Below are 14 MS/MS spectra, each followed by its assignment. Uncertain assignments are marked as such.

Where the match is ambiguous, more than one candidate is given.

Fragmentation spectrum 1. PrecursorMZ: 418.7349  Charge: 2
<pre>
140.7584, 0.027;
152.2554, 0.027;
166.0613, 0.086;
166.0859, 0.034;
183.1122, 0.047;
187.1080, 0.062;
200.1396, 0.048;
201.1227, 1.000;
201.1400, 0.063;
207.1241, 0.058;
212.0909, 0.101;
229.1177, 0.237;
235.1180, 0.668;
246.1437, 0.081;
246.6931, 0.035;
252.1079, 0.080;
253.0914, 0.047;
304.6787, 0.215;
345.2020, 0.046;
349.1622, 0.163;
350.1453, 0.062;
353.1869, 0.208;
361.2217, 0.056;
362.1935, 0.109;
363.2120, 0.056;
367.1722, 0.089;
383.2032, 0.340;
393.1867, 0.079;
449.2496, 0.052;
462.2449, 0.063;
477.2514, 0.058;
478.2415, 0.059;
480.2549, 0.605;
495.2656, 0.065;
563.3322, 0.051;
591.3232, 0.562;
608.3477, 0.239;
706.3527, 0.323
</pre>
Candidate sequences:
1. DLKPHNI	99%
Calculated monoisotopic mass: 835.4552 Da
Observed mass: 835.455 Da
Peak labels: a2+ at 201.1227, internal PH-CO at 207.1241, b2+ at 229.1177, internal PH at 235.1180, y2+ at 246.1437, internal HN at 252.1079, y5++ at 304.6787, internal PHN at 349.1622, b6++ at 353.1869, y6++ at 361.2217, internal KPH at 363.2120, y3+ at 383.2032, y4-H2O+ at 462.2449, y4+ at 480.2549, a5+ at 563.3322, b5+ at 591.3232, y5+ at 608.3477

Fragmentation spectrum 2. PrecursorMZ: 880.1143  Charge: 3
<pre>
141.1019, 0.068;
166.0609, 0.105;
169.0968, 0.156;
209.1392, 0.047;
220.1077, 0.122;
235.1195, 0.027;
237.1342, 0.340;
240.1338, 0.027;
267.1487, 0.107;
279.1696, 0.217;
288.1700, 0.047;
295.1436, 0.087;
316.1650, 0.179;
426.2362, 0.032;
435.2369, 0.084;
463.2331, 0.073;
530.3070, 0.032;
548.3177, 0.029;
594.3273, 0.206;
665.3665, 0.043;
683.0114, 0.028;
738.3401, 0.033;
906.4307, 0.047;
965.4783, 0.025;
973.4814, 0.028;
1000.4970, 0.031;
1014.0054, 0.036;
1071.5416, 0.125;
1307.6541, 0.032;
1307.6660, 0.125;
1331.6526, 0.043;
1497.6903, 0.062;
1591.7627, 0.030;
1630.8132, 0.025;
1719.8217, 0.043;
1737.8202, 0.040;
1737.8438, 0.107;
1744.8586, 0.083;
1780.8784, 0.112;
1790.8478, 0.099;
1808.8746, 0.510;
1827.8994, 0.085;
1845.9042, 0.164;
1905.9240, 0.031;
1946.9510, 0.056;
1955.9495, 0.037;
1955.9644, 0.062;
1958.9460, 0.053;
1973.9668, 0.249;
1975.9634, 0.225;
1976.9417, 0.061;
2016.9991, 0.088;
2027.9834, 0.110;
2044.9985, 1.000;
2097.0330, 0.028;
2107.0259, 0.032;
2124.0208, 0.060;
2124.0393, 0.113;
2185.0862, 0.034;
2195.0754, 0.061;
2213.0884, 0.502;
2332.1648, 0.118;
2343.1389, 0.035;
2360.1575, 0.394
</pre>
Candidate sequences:
1. VHPTLGSGTAETRPPENTQAPAFFL	99%
Calculated monoisotopic mass: 2637.3187 Da
Observed mass: 2637.321 Da
Peak labels: internal AP-CO at 141.1019, internal AP at 169.0968, a2+ at 209.1392, internal HP at 235.1195, b2+ at 237.1342, internal APA at 240.1338, internal FF-CO at 267.1487, y2+ at 279.1696, internal FF at 295.1436, internal PAF at 316.1650, y3+ at 426.2362, b4+ at 435.2369, internal PAFF at 463.2331, b5-H2O+ at 530.3070, b5+ at 548.3177, y5+ at 594.3273, y6+ at 665.3665, b20-H2O++ at 1014.0054, b13+ at 1307.6660, y12+ at 1331.6526, b16+ at 1630.8132, b17+ at 1744.8586, b18-H2O+ at 1827.8994, b18+ at 1845.9042, y18+ at 1946.9510, b19-H2O+ at 1955.9644, b19+ at 1973.9668, a20+ at 2016.9991, b20-NH3+ at 2027.9834, b20+ at 2044.9985, b21-H2O+ at 2124.0393, a22+ at 2185.0862, b22-H2O+ at 2195.0754, b22+ at 2213.0884, a23+ at 2332.1648, b23-NH3+ at 2343.1389, b23+ at 2360.1575

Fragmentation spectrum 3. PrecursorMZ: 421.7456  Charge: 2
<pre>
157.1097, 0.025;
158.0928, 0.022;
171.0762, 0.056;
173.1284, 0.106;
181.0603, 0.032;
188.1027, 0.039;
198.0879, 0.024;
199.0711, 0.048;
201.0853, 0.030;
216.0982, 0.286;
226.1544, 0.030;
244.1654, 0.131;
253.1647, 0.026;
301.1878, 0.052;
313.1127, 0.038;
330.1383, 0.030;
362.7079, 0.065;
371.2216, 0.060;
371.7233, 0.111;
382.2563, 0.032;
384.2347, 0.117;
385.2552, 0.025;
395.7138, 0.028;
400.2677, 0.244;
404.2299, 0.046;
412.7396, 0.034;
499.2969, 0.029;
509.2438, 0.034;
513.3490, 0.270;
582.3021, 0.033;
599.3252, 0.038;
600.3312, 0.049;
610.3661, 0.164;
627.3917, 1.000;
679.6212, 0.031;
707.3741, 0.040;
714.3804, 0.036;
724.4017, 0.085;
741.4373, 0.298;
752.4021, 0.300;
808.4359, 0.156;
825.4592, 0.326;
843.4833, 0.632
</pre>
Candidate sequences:
1. TNNLRPK	99%
Calculated monoisotopic mass: 841.4770 Da
Observed mass: 841.477 Da
Peak labels: a2+ at 188.1027, b2-H2O+ at 198.0879, b2-NH3+ at 199.0711, b2+ at 216.0982, y2-H2O+ at 226.1544, y2+ at 244.1654, b3-NH3+ at 313.1127, b3+ at 330.1383, y6-NH3++ at 362.7079, y6++ at 371.2216, y3-H2O+ at 382.2563, internal NLR at 384.2347, y3+ at 400.2677, precursor-H2O++ at 412.7396, y4+ at 513.3490, b5-NH3+ at 582.3021, b5+ at 599.3252, y5-NH3+ at 610.3661, y5+ at 627.3917, y6-NH3+ at 724.4017, y6+ at 741.4373

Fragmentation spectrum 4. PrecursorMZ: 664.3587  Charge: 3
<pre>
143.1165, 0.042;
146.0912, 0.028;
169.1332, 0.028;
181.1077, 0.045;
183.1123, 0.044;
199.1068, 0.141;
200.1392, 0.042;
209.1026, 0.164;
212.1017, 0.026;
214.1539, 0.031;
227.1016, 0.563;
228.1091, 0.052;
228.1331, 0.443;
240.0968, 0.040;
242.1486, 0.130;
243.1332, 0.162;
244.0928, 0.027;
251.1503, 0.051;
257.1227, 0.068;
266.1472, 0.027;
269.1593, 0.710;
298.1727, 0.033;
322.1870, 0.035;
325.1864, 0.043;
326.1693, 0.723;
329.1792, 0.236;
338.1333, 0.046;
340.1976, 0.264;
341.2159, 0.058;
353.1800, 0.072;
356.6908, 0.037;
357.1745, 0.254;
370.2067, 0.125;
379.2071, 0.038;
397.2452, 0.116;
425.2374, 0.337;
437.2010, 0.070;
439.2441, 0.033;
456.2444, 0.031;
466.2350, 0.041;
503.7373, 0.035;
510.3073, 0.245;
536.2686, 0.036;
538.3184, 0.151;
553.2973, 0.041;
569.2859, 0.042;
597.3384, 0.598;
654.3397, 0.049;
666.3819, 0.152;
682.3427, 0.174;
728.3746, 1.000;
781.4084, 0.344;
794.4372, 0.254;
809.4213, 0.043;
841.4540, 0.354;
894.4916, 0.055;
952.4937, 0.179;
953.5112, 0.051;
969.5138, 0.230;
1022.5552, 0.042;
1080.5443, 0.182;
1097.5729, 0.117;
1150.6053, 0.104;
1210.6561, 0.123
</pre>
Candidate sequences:
1. GGLEPEVVLQQLMSGLAHL	95%
Calculated monoisotopic mass: 1990.0557 Da
Observed mass: 1990.054 Da
Peak labels: internal AH-CO at 181.1077, internal EP-CO at 199.1068, a3+ at 200.1392, internal AH at 209.1026, internal LQ-CO at 214.1539, internal EP at 227.1016, b3+ at 228.1331, internal LQ at 242.1486, internal LE at 243.1332, y2-H2O+ at 251.1503, internal QQ at 257.1227, y2+ at 269.1593, y3-H2O+ at 322.1870, internal PEV at 326.1693, a4+ at 329.1792, y3+ at 340.1976, internal VLQ at 341.2159, b4+ at 357.1745, internal LQQ at 370.2067, internal GLAH at 379.2071, internal PEVV at 425.2374, y5+ at 510.3073, internal PEVVL at 538.3184, y6+ at 597.3384, a7+ at 654.3397, internal PEVVLQ at 666.3819, b7+ at 682.3427, y7+ at 728.3746, b8+ at 781.4084, y8+ at 841.4540, b9+ at 894.4916, y9-NH3+ at 952.4937, y9+ at 969.5138, b10+ at 1022.5552, y10-NH3+ at 1080.5443, y10+ at 1097.5729, b11+ at 1150.6053, y11+ at 1210.6561

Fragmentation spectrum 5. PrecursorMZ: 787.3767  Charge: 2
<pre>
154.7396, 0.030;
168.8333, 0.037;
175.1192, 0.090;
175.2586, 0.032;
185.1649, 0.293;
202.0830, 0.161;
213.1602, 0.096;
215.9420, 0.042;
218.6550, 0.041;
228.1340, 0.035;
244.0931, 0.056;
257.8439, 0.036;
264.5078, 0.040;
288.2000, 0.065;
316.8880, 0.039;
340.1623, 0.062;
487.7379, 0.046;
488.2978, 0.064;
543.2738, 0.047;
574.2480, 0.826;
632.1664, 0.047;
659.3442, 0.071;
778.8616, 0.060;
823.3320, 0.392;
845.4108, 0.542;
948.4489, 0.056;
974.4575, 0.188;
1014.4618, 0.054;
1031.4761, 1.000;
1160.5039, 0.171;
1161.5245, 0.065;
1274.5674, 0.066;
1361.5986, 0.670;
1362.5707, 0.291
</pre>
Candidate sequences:
1. LVSNEGEGEQNEIR	99%
Calculated monoisotopic mass: 1572.7380 Da
Observed mass: 1572.739 Da
Peak labels: y1+ at 175.1192, a2+ at 185.1649, internal SN at 202.0830, b2+ at 213.1602, internal NE at 244.0931, y2+ at 288.2000, y8++ at 487.7379, b5+ at 543.2738, y5+ at 659.3442, precursor-NH3++ at 778.8616, y7+ at 845.4108, y8+ at 974.4575, y9-NH3+ at 1014.4618, y9+ at 1031.4761, y10+ at 1160.5039, y11+ at 1274.5674, y12+ at 1361.5986

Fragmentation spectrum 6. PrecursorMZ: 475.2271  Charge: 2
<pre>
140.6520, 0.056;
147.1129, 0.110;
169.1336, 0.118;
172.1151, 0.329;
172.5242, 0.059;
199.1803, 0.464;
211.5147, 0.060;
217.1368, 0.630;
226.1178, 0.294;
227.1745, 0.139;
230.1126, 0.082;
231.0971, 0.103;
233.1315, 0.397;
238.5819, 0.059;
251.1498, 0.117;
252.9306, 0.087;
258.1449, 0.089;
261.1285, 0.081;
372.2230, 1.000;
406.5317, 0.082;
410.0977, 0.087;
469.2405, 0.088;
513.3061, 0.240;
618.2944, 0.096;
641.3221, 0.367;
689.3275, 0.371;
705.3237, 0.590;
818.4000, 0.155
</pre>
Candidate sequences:
1. M(+15.99)IAMDPQK	70%
2. MIAM(+15.99)DPQK	25%
Too few site-determining ions to place the modification firmly.
Observed mass: 948.440 Da
Peak labels, assuming the first: y1+ at 147.1129, a2+ at 233.1315, y2-NH3+ at 258.1449, b2+ at 261.1285, y3+ at 372.2230, y4-H2O+ at 469.2405, y5+ at 618.2944, y6+ at 689.3275

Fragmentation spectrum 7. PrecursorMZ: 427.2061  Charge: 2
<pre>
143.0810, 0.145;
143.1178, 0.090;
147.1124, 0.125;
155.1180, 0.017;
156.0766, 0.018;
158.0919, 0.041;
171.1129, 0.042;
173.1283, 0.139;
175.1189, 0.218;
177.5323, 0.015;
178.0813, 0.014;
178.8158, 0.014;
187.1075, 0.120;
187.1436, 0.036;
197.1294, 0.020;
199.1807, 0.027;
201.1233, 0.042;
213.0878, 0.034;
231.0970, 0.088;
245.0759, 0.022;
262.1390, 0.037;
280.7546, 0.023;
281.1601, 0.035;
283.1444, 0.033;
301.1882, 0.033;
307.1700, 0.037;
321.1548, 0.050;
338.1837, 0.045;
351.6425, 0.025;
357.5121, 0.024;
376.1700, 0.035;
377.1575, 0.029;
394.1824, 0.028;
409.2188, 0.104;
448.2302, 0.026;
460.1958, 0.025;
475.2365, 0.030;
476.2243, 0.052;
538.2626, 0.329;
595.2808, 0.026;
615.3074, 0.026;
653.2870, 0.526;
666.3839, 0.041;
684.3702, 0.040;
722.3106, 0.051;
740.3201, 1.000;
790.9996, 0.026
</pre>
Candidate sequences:
1. LSDEAYR	99%
Calculated monoisotopic mass: 852.3977 Da
Observed mass: 852.398 Da
Peak labels: y1-NH3+ at 158.0919, a2+ at 173.1283, y1+ at 175.1189, b2+ at 201.1233, internal DE at 245.0759, y2-NH3+ at 321.1548, y2+ at 338.1837, y3+ at 409.2188, y4+ at 538.2626, y5+ at 653.2870, y6-H2O+ at 722.3106, y6+ at 740.3201

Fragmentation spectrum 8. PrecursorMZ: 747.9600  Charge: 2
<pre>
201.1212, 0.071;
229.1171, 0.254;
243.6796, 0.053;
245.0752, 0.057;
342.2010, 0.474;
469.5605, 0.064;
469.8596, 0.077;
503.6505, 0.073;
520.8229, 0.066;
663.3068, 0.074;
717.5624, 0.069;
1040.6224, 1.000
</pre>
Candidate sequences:
1. LDLLPLLIQTVEK	75%
Observed mass: 1493.905 Da
Peak labels: a2+ at 201.1212, b2+ at 229.1171, b3+ at 342.2010, y9++ at 520.8229, y9+ at 1040.6224

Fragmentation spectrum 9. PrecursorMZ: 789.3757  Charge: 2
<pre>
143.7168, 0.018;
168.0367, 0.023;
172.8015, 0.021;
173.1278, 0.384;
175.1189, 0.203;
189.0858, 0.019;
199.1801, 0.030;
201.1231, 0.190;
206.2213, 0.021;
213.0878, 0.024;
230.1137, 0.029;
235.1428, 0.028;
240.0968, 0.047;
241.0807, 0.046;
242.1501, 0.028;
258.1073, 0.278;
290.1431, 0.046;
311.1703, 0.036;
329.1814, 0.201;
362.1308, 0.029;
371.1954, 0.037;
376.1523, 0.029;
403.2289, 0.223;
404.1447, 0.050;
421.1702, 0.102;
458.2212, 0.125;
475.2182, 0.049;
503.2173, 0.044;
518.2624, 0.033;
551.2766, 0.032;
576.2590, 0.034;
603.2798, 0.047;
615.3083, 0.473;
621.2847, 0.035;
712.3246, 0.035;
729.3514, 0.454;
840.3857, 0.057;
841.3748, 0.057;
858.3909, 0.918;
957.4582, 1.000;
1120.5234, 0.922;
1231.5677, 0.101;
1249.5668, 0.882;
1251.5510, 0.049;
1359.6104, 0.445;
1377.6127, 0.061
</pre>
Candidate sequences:
1. SLQEYVENPDLDR	99%
Calculated monoisotopic mass: 1576.7369 Da
Observed mass: 1576.737 Da
Peak labels: a2+ at 173.1278, y1+ at 175.1189, b2+ at 201.1231, internal PD at 213.0878, internal QE-CO at 230.1137, internal QE-H2O at 240.0968, internal LQ at 242.1501, internal QE at 258.1073, y2+ at 290.1431, b3-H2O+ at 311.1703, b3+ at 329.1814, y3+ at 403.2289, internal QEY at 421.1702, b4+ at 458.2212, y4+ at 518.2624, b5-H2O+ at 603.2798, y5+ at 615.3083, b5+ at 621.2847, y6-NH3+ at 712.3246, y6+ at 729.3514, y7-H2O+ at 840.3857, y7-NH3+ at 841.3748, y7+ at 858.3909, y8+ at 957.4582, y9+ at 1120.5234, y10-H2O+ at 1231.5677, y10+ at 1249.5668, y11-H2O+ at 1359.6104, y11+ at 1377.6127

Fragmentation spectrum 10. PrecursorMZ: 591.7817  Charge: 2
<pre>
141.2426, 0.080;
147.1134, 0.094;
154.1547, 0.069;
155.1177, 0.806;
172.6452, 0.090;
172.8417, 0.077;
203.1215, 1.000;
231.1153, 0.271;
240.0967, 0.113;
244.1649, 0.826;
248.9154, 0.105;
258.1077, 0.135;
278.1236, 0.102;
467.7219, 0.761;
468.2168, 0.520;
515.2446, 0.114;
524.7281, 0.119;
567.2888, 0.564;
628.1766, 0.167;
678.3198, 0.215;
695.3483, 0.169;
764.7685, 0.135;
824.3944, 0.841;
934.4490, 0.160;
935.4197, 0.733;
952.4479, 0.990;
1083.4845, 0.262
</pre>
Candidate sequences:
1. VMQEQGT(+27.99)HPK	85%
Calculated monoisotopic mass: 1181.5499 Da
Observed mass: 1181.549 Da
Peak labels: y1+ at 147.1134, a2+ at 203.1215, b2+ at 231.1153, internal QE-H2O at 240.0967, y2+ at 244.1649, internal QE at 258.1077, y8-H2O++ at 467.7219, y8-NH3++ at 468.2168, y5+ at 567.2888, y6-NH3+ at 678.3198, y6+ at 695.3483, y7+ at 824.3944, y8-H2O+ at 934.4490, y8-NH3+ at 935.4197, y8+ at 952.4479, y9+ at 1083.4845

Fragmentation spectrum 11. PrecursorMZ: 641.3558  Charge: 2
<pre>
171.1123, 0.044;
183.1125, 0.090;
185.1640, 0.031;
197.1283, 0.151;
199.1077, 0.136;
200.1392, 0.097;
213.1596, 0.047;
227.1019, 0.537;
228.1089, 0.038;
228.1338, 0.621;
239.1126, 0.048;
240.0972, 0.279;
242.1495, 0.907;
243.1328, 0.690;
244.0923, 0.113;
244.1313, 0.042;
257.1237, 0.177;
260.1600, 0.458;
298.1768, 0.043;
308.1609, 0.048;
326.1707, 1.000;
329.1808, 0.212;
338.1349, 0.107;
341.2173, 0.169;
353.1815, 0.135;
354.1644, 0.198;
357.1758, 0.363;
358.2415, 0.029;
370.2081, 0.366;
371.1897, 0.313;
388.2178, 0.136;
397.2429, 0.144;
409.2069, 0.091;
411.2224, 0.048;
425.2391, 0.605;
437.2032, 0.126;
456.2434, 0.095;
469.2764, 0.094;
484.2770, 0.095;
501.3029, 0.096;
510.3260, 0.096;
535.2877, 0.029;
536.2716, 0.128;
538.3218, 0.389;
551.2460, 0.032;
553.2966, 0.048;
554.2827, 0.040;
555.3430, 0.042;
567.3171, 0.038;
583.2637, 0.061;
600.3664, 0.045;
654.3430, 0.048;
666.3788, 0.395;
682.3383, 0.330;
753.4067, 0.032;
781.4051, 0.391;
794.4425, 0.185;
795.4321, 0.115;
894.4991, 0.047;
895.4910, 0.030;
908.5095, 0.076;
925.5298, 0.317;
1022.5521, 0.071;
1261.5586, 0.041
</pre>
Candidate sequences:
1. GGLEPEVVLQQL	99%
Calculated monoisotopic mass: 1280.6976 Da
Observed mass: 1280.697 Da
Peak labels: a3+ at 200.1392, b3+ at 228.1338, y2-H2O+ at 242.1495, y2-NH3+ at 243.1328, y2+ at 260.1600, internal PEV-H2O at 308.1609, internal PEV at 326.1707, a4+ at 329.1808, internal VLQ at 341.2173, b4+ at 357.1758, y3-H2O+ at 370.2081, y3-NH3+ at 371.1897, y3+ at 388.2178, internal PEVV at 425.2391, internal VLQQ at 469.2764, y4-NH3+ at 484.2770, y4+ at 501.3029, internal PEVVL at 538.3218, b6+ at 583.2637, y5+ at 600.3664, a7+ at 654.3430, internal PEVVLQ at 666.3788, b7+ at 682.3383, a8+ at 753.4067, b8+ at 781.4051, b9+ at 894.4991, y8-NH3+ at 908.5095, y8+ at 925.5298, b10+ at 1022.5521

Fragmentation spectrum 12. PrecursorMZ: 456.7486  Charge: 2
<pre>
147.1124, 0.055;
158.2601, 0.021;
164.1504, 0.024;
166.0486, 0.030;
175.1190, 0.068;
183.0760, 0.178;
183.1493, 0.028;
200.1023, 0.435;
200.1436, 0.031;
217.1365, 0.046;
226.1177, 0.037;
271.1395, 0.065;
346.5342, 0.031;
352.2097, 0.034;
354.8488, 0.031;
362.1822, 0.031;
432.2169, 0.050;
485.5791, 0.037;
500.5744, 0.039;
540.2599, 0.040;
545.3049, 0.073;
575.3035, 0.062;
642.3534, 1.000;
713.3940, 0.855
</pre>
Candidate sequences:
1. AQAPIQER	99%
Calculated monoisotopic mass: 911.4825 Da
Observed mass: 911.483 Da
Peak labels: y1+ at 175.1190, b2-NH3+ at 183.0760, b2+ at 200.1023, b3+ at 271.1395, y3+ at 432.2169, y4+ at 545.3049, y5+ at 642.3534, y6+ at 713.3940

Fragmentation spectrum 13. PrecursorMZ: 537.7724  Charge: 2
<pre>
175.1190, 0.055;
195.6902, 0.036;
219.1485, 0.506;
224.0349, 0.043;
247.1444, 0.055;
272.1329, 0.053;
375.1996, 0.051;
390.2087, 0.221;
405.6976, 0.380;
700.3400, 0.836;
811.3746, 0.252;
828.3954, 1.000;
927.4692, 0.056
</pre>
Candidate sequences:
1. FVQYFTNR	99%
Calculated monoisotopic mass: 1073.5294 Da
Observed mass: 1073.530 Da
Peak labels: y1+ at 175.1190, a2+ at 219.1485, b2+ at 247.1444, y2-NH3+ at 272.1329, b3+ at 375.1996, y3+ at 390.2087, y6-H2O++ at 405.6976, y5+ at 700.3400, y6-NH3+ at 811.3746, y6+ at 828.3954, y7+ at 927.4692

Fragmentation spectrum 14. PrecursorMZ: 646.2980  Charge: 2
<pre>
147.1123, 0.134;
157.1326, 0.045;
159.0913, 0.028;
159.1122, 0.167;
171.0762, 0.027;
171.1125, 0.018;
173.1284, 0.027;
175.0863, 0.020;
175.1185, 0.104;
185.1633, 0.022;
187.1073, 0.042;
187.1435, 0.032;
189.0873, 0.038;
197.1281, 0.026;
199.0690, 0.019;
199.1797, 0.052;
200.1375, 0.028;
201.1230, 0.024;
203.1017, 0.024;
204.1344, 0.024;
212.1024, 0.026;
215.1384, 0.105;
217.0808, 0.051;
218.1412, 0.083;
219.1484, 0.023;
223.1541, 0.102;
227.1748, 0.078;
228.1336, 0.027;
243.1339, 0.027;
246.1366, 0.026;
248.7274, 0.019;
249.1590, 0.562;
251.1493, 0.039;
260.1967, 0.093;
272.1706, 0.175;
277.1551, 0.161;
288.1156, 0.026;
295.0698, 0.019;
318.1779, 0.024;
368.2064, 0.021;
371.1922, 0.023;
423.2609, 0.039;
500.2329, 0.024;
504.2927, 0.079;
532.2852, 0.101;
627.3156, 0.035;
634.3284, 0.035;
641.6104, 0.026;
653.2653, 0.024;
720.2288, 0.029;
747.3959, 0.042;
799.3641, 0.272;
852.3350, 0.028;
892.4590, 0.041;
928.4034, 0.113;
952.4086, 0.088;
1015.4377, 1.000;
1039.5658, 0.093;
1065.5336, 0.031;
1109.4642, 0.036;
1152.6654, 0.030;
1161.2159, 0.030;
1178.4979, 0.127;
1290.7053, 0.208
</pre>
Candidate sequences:
1. LYSEGDCTYLK	99%
Calculated monoisotopic mass: 1290.5802 Da
Observed mass: 1290.581 Da
Peak labels: y1+ at 147.1123, internal SE-CO at 189.0873, internal SE-H2O at 199.0690, internal SE at 217.0808, a2+ at 249.1590, y2+ at 260.1967, b2+ at 277.1551, y3+ at 423.2609, y5+ at 627.3156, y7+ at 799.3641, y8+ at 928.4034, y9+ at 1015.4377, y10+ at 1178.4979

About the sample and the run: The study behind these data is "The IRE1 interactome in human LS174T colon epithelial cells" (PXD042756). The material is from Homo sapiens. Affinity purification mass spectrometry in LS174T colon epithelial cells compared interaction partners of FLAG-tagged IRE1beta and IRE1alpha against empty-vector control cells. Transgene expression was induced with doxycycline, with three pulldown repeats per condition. Proteins were proteolysed with trypsin. MS used: Q Exactive. Note that fragments of known charge are reported as if singly charged.